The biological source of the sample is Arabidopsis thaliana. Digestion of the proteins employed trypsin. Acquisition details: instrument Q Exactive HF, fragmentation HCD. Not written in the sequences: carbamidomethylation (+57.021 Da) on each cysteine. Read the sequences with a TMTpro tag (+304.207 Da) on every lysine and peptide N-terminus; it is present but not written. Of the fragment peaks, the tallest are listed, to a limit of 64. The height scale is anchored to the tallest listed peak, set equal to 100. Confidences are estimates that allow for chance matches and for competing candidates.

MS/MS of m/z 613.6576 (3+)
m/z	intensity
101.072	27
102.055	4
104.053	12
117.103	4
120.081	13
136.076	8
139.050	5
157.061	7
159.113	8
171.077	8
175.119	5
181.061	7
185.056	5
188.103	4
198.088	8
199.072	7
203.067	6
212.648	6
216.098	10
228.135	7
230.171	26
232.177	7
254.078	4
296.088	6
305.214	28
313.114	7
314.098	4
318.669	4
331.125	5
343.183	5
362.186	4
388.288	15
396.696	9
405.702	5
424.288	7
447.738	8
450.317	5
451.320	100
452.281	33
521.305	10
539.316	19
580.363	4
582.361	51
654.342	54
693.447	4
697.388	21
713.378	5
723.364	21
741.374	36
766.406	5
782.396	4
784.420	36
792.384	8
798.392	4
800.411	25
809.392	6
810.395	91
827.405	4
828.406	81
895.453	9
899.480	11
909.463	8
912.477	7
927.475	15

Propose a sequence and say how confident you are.
FSDSSVQSDMK
Confidence in the match: fairly confident, 90%

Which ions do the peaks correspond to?
101.072 imm Q, 104.053 imm M, 120.081 imm F, 185.056 internal SD-H2O, 188.103 internal QS-CO, 198.088 internal QS-H2O, 203.067 internal SD, 216.098 internal QS, 228.135 internal VQ, 305.214 cleaved tag, 313.114 internal QSD-H2O, 331.125 internal QSD, 424.288 a1, 447.738 y5-H2O^2, 451.320 y1, 452.281 b1, 521.305 b2-H2O, 539.316 b2, 582.361 y2, 654.342 b3, 697.388 y3, 713.378 a4, 723.364 b4-H2O, 741.374 b4, 766.406 y4-H2O, 784.420 y4, 800.411 a5, 810.395 b5-H2O, 828.406 b5, 895.453 y5-NH3, 899.480 a6, 909.463 b6-H2O, 912.477 y5, 927.475 b6

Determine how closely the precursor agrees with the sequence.
+7.2 ppm, based on a calculated m/z of 613.6532.

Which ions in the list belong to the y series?
y1, y2, y3, y4 and y5.